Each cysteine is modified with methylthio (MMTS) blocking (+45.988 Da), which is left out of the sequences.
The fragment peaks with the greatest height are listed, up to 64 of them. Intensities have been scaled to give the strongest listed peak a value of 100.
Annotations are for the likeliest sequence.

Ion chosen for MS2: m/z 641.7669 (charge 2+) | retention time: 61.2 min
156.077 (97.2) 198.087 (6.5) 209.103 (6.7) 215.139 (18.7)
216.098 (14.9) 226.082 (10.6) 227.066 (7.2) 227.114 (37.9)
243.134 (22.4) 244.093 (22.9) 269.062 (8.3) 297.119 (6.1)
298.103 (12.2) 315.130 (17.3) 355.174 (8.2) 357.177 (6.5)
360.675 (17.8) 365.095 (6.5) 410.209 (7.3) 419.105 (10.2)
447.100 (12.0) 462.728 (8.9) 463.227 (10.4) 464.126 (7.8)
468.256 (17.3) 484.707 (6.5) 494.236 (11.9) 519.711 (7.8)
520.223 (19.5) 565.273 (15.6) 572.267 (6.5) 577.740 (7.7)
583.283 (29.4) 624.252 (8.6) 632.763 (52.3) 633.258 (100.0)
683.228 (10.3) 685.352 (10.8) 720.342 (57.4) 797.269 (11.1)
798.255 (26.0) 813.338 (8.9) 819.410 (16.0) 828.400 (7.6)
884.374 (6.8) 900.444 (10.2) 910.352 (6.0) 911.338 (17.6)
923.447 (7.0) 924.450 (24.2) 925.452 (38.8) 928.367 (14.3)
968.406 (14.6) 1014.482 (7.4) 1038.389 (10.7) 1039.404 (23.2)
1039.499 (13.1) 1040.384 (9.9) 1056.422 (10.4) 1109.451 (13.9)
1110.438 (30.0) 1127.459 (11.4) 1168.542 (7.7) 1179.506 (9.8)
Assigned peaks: y1 +H at 156.077, y2 +A at 227.114, y3 +Q at 355.174, y4 +L at 468.256, y5 +D at 583.283, y6 +H at 720.342, y6 2+ at 360.675, y7 +V at 819.410, y7 2+ at 410.209, y8 +C at 968.406, y8 2+ at 484.707, y9 2+ +A at 520.223, y10 2+ +D at 577.740, b2 +QD at 244.093, b3 +A at 315.130, b4 +C at 464.126, b8 at 928.367, b9 +Q at 1056.422, b10 +A at 1127.459, y2-H2O at 209.103, y5-H2O at 565.273, b2-H2O at 226.082, b2-NH3 at 227.066, b3-H2O at 297.119, b3-NH3 at 298.103, b4-NH3 at 447.100, b6-NH3 at 683.228, b7-H2O at 797.269, b7-NH3 at 798.255, b8-H2O at 910.352, b8-NH3 at 911.338, b9-NH3 at 1039.404, b9-H2O 2+ at 519.711, b10-H2O at 1109.451, b10-NH3 at 1110.438, a2 at 216.098, precursor-H2O 2+ at 632.763, precursor-NH3 2+ at 633.258, int(DLQ) at 357.177, int(HDLQ) at 494.236
Peptide call: QDACVHDLQAH (99%)
Elemental formula: C51H79N17O18S2
Precursor mass error: -3.0 ppm
Protein's organism: Mus musculus
Termini: one end was not made by the enzyme
Order not shown by the fragments: none

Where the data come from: Sampled organism(s): Mus musculus. Protease used: trypsin. Ions fragmented via HCD.